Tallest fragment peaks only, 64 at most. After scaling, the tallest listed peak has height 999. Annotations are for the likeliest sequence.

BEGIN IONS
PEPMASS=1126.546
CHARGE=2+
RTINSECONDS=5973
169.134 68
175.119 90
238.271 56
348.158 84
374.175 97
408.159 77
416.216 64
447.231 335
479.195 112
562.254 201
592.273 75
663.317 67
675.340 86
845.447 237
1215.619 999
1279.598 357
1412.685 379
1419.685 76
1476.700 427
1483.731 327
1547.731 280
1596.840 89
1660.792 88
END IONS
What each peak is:
175.12  y1 +R
447.23  y5
562.25  y6 +D
675.34  y7 +L
845.45  y9 +GI
1215.62  y12 +PC[Carbamidomethyl]I
1419.69  y14 +GM[Oxidation]
1476.70  y15 +G
1547.73  y16 +A
1660.79  y17 +L
374.18  b3 +IME
592.27  b5 +FA
1483.73  y16-CH4SO
348.16  int(EFA)
408.16  int(MEF)
479.20  int(MEFA)
Potential peptides:
1. IMEFALAGGM[Oxidation]PC[Carbamidomethyl]IGILDSGGAR, tentative, 50%
2. IMEFAIAGGM[Oxidation]PC[Carbamidomethyl]IGILDSGGAR, tentative, 50%
Mass alone cannot separate the I and L versions.

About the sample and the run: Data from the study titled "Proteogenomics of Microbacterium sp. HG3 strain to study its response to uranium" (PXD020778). In terms of species, the sample is from Microbacterium sp. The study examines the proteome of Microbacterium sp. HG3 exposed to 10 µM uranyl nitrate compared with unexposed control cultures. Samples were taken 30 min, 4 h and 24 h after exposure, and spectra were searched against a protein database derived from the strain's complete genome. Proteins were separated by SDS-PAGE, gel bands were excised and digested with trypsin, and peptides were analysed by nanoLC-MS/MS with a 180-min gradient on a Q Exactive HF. Sample details: strain: HG3. Protein digestion was performed with trypsin. Measured on Q Exactive HF.